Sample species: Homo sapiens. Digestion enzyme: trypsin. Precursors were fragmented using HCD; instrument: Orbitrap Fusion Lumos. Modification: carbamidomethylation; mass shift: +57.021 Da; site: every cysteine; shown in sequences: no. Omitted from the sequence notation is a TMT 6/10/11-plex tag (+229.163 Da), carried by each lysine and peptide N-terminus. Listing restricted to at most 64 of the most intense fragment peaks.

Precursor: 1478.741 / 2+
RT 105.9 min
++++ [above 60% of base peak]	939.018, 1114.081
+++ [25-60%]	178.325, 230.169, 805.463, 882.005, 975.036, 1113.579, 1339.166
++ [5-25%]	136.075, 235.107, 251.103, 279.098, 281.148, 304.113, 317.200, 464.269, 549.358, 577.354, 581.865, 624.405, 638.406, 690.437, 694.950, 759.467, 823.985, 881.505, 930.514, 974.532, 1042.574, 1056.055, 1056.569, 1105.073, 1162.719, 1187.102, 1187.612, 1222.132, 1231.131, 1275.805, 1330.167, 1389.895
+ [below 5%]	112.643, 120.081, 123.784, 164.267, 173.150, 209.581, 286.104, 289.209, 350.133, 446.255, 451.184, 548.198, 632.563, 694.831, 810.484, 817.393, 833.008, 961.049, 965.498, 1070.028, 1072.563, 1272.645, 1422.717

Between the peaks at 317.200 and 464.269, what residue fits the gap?
Gap: 147.069 | Match: phenylalanine (F) | Residue mass: 147.068

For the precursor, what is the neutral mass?
2955.467 Da, calculated as (m/z − 1.00728) × 2.

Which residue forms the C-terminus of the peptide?
V, valine.

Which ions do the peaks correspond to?
1114.081 (b15++ 13C), 939.018 (b12++), 805.463 (b5), 1113.579 (b15++), 882.005 (b11++ 13C), 975.036 (b13++ 13C), 230.169 (tag ion), 464.269 (b2), 881.505 (b11++), 1187.612 (b16++ 13C), 577.354 (b3), 974.532 (b13++), 317.200 (b1), 690.437 (b4), 1275.805 (b7), 136.075 (imm Y), 823.985 (b10++), 1162.719 (b6), 251.103 (internal YD-CO), 1105.073 (b15-NH3++), 281.148 (y2), 1056.055 (b14++), 235.107 (internal AY), 1187.102 (b16++), 1330.167 (b19-NH3++), 930.514 (b12-NH3++), 304.113 (internal STD), 549.358 (a3), 279.098 (internal YD), 120.081 (imm F), 1272.645 (b18-NH3++), 289.209 (a1), 451.184 (internal DFST), 350.133 (internal DAY), 446.255 (b2-H2O), 286.104 (internal STD-H2O)

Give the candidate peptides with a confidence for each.
SFILDKIIEEDDAYDFSTDYV
Estimated probability: 99%

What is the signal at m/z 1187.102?
m/z 1187.102 is assigned as b16++, that is, the first 16 residues (SFILDKIIEEDDAYDF), charge 2+.